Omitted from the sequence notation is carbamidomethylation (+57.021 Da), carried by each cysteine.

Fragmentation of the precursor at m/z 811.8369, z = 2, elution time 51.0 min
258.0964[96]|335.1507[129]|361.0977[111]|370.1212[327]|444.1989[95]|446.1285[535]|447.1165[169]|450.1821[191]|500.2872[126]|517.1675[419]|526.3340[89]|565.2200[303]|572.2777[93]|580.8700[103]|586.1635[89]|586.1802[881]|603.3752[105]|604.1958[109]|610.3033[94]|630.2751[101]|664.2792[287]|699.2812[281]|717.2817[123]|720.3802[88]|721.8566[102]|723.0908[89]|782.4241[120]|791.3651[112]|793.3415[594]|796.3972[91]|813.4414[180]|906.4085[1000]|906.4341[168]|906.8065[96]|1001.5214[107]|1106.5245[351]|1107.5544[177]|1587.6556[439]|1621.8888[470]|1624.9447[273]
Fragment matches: 335.1507: y2, 450.1821: y3, 664.2792: y5, 906.4085: y7, 1106.5245: y9, 604.1958: b6, 717.2817: b7, 586.1802: b6-H2O
Proposed peptide: CGN(-nh3)MASILEVDDCR
Confidence: less likely
Neutral mass: 1621.659 Da

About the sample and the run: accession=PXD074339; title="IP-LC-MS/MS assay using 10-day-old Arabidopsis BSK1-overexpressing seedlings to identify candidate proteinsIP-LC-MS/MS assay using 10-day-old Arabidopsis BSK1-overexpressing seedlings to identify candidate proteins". Taxonomy: Arabidopsis thaliana. Sample conditions: material: seedlings; time: 10 days; extract: anti-GFP immunoprecipitation. Proteins were subjected to digestion with trypsin. The mass spectrometer used was timsTOF Pro, with CID as the fragmentation method.